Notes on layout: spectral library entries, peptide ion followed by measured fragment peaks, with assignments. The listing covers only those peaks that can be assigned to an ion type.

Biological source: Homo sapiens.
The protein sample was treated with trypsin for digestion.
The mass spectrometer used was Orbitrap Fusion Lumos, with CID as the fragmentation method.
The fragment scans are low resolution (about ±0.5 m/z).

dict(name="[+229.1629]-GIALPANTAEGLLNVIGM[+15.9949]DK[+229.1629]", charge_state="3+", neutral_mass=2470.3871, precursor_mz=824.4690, masses=[376.32, 473.43, 491.35, 584.46, 612.84, 638.42, 669.58, 695.45, 725.95, 752.59, 808.54, 809.56, 832.64, 860.64, 889.32, 917.70, 1021.65, 1048.85], heights=[75, 66, 37, 59, 47, 31, 40, 85, 31, 27, 79, 27, 100, 48, 92, 33, 37, 28], label=["y1", "y2-H2O", "y2", "b4 or b10++", "b11++", "y3", "b12++", "y4", "b13++", "b6", "y5", "y5 13C", "b15++", "y14++", "b16++", "b17++", "y7", "b19++"])
Estimated confidence: firm